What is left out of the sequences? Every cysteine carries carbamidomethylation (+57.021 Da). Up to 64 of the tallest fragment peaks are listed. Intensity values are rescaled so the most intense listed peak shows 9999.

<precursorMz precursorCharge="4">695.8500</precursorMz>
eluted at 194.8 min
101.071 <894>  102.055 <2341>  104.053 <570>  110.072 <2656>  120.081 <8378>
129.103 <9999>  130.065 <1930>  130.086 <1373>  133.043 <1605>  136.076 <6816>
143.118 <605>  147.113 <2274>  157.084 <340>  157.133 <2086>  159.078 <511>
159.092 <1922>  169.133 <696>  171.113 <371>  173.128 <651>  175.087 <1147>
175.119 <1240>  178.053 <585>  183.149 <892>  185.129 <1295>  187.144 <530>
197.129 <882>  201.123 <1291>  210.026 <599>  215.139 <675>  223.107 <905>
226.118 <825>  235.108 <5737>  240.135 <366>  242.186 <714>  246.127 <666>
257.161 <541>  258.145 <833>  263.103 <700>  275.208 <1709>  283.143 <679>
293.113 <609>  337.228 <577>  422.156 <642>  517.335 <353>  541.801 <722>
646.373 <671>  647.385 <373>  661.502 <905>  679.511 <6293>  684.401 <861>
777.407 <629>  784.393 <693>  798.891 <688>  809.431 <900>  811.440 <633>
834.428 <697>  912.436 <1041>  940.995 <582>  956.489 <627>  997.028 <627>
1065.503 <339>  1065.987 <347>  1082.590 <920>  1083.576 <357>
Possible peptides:
  DFCLNHLEEARPLVEFYEEIKK as its M+1 isotope, probability 90%
PTMs: only the fixed ones
Theoretical neutral mass: 2778.3687 Da
Matched intensity: 55%
Protein: Beta-adrenergic receptor kinase 1 (GRK2, P25098)
Fragment matches: 147.11 is y1, 275.21 is y2, 517.34 is y4, 646.37 is y5, 809.43 is y6, 956.49 is y7, 811.44 is y13++, 997.03 is y16++, 263.10 is b2, 912.44 is b15++, 129.10 is y1-H2O, 130.09 is y1-NH3, 235.11 is a2, 422.16 is int(YEE), 102.06 is immonium E, 110.07 is immonium H, 120.08 is immonium F, 133.04 is immonium C(cam), 136.08 is immonium Y

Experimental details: The sample material stems from Homo sapiens. Experimental condition: material: peripheral blood mononuclear cells; treatment: untreated control; extract: cytoplasmic proteins; method: LC-MS/MS, Q Exactive. For digestion, trypsin was used. The spectra were recorded with HCD fragmentation.